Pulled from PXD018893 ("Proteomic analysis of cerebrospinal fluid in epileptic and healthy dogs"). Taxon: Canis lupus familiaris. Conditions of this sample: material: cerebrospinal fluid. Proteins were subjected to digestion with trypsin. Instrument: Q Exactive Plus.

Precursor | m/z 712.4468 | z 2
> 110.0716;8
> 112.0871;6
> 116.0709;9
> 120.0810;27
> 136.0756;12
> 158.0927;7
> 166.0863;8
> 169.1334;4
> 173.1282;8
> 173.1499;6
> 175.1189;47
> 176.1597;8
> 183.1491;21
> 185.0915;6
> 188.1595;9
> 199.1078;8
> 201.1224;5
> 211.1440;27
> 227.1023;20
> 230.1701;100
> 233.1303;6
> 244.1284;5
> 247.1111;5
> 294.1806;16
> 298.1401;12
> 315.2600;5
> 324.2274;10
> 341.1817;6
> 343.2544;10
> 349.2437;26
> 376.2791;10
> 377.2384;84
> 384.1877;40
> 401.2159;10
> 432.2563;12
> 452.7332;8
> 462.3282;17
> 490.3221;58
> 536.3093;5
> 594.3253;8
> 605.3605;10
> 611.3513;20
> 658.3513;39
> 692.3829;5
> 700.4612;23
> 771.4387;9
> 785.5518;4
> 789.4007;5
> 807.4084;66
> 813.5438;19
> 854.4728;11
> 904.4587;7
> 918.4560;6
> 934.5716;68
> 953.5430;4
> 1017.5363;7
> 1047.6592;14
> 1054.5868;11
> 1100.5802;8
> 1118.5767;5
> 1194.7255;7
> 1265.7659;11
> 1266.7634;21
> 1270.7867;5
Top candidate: (+229.16)-FIPLIPLPER
Probability correct: 99%
PTMs: a TMT 6/10/11-plex tag on the N-terminus | Chemical formula: C67[13C]4H115N14[15N]O15 | Monoisotopic mass: 1422.8802 Da | Precursor error: -0.8 ppm | Neutral mass: 1422.879 Da
Peak assignments:
112.0871 Imm-R-NH3
120.0810 Imm-F
158.0927 y1-NH3
175.1189 y1
183.1491 int(IP-CO)
199.1078 int(PE-CO)
211.1440 int(IP)
227.1023 int(PE)
230.1701 intact tag
324.2274 int(IPL)
349.2437 a1
377.2384 b1
384.1877 y3-NH3
401.2159 y3
462.3282 a2
490.3221 b2
594.3253 y5-NH3
611.3513 y5
700.4612 b4
785.5518 a5
813.5438 b5
934.5716 y8
1047.6592 y9
Likely co-fragmented peptide: (+229.16)-LFDSDPITVM(+15.99)IPEAVSR (3+), giving y4 432.2563, y6 658.3513, b4 692.3829, y7 771.4387, b5 807.4084, b6 904.4587, y9 1017.5363